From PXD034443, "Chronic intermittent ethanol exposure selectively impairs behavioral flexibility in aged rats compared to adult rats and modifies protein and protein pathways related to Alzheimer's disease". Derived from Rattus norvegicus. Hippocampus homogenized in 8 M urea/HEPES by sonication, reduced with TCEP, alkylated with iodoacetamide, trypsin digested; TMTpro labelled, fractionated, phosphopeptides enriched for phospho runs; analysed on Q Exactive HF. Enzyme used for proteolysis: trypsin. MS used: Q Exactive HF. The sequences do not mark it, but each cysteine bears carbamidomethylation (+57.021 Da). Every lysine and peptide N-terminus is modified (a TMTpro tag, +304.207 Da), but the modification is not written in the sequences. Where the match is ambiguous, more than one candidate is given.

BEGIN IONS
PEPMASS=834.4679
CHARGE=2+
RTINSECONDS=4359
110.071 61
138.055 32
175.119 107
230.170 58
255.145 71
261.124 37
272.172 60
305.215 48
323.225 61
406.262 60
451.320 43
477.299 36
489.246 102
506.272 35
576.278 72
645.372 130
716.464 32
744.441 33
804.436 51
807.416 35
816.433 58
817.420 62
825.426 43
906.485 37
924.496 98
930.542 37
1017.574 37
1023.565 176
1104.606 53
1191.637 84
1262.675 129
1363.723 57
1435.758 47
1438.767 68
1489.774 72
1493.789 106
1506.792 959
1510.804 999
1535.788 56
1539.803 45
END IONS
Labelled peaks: 175.119 -> y1, 272.172 -> y2, 645.372 -> y5, 744.441 -> y6, 930.542 -> y8, 1017.574 -> y9, 1104.606 -> y10, 1191.637 -> y11, 1262.675 -> y12, 406.262 -> b1, 477.299 -> b2, 825.426 -> b6, 924.496 -> b7, 1023.565 -> b8, 255.145 -> y2-NH3, 807.416 -> b6-H2O, 906.485 -> b7-H2O, 305.215 -> whole tag
First choice: TASSSSVVPYLPR [high, 99%]
Molecular formula: C68[13C]7H123N17[15N]2O23
Calculated mass: 1666.9215 Da
Intensity explained: 29%
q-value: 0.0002
Protein: Tyrosine-protein kinase (Abl2, F1M0N1)
Precursor neutral mass: 1666.921 Da
Stretches of unproven order: P9-L11